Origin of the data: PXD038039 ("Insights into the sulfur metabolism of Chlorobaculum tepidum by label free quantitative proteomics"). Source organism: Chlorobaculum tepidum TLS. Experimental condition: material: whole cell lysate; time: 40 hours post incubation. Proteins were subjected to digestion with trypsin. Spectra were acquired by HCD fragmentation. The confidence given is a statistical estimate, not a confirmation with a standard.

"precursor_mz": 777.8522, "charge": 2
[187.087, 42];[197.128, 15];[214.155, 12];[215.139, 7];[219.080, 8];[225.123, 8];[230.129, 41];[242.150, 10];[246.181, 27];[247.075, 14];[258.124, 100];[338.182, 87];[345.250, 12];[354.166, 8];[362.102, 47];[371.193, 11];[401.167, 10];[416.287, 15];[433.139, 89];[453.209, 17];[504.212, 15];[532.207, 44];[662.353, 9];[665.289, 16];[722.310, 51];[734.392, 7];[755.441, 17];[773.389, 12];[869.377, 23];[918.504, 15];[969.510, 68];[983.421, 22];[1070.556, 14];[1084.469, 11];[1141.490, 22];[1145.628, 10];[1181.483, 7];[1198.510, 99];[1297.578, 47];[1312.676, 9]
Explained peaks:
258.124  b2
1198.510  y11
338.182  y2
722.310  y6
1297.578  y12
230.129  a2
869.377  y7
983.421  y8
1141.490  y10
453.209  y3
665.289  y5
1084.469  y9
1181.483  y11-NH3
Best candidate: AWVGGTNFGPDDYR
P(correct): 0.99
Runners-up: n/a
Modifications: none | Formula: C70H95N19O22 | Monoisotopic mass: 1553.6899 Da | Error: -0.0 ppm | Share of listed intensity explained: 49% | Bond coverage: 10 of 13 | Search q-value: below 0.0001 | Protein's organism: Chlorobaculum tepidum | Neutral mass: 1553.690 Da | Order not fixed by the main ion series: A1-W2, P10-D11, Y13-R14